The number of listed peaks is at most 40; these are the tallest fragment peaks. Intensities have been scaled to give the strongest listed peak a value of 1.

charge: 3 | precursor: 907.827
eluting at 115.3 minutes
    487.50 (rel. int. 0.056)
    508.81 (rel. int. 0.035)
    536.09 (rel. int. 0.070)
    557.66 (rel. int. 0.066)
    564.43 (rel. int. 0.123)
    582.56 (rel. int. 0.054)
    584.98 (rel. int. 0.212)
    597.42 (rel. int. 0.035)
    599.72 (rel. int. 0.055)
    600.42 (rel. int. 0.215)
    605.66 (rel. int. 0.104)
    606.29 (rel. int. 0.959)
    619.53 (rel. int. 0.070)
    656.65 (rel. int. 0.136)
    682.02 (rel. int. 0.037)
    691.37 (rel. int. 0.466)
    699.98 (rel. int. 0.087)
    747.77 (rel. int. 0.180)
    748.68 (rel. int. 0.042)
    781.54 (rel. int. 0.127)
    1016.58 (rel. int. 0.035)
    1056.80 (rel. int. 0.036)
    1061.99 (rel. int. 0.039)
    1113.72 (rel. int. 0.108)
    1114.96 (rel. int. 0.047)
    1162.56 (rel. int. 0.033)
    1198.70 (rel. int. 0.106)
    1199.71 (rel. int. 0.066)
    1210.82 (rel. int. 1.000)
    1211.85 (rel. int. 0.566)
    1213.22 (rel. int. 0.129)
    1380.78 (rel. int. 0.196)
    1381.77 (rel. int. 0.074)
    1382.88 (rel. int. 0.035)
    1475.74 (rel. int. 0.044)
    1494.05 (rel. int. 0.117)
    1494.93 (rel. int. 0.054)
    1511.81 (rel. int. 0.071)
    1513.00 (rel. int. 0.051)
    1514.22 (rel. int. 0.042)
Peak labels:
487.50	b6
557.66	y9^2
564.43	b12^2
582.56	b7-H2O
600.42	b7
606.29	y10^2
619.53	y5
656.65	b14^2
699.98	b15^2
747.77	b16-H2O^2
1016.58	y8
1056.80	b11
1061.99	y19^2
1113.72	y9
1198.70	b13
1199.71	b13+i
1210.82	y10
1211.85	y10+i
1380.78	b15-H2O
1381.77	b15-H2O+i
1494.05	b16-H2O
1494.93	b16-H2O+i
1511.81	b16
1513.00	b16+i
Match: LGGTASLPDLMAALSLPPPK[Carbamyl]EPFLSR
Probability correct: 0.40
Neutral mass: 2720.459 Da

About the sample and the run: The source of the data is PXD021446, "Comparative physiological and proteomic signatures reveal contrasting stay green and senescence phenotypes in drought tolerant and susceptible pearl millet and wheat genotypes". The study's record names Triticum aestivum and [Pennisetum] glaucum subsp. monodii. Sample details: extract: total protein, SDS-PAGE pre-fractionated, in-gel tryptic digest. The protease used was trypsin. These are CID spectra acquired on LTQ Orbitrap Elite. Fragments were measured at unit resolution, so match them within 0.5 m/z.